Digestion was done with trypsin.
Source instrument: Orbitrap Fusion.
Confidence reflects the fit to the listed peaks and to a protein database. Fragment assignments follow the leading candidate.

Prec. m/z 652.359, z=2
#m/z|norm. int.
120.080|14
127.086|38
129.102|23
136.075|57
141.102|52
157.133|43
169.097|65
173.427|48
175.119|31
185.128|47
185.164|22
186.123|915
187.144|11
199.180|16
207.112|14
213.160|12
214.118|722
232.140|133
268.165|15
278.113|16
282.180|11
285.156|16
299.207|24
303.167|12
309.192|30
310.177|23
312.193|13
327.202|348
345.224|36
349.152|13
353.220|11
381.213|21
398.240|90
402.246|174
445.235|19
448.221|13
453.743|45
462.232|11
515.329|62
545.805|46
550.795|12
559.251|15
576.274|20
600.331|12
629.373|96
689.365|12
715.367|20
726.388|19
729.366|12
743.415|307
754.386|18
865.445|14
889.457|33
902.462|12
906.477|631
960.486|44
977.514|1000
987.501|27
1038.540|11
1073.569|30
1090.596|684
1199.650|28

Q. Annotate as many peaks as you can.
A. 175.119 (y1), 232.140 (y2), 345.224 (y3), 402.246 (y4), 515.329 (y5), 629.373 (y6), 743.415 (y7), 906.477 (y8), 453.743 (y8++), 977.514 (y9), 1090.596 (y10), 545.805 (y10++), 214.118 (b2), 327.202 (b3), 398.240 (b4), 726.388 (y7-NH3), 889.457 (y8-NH3), 960.486 (y9-NH3), 1073.569 (y10-NH3), 309.192 (b3-H2O), 310.177 (b3-NH3), 381.213 (b4-NH3), 186.123 (a2), 299.207 (a3), 157.133 (IA-CO internal), 185.128 (IA internal), 185.164 (VI-CO internal), 213.160 (VI internal), 278.113 (YN internal), 285.156 (NLG internal), 349.152 (AYN internal), 462.232 (IAYN internal), 136.075 (immonium Y)

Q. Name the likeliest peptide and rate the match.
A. NVIAYNNLGIGR
Certainty: 99%
Not ruled out: none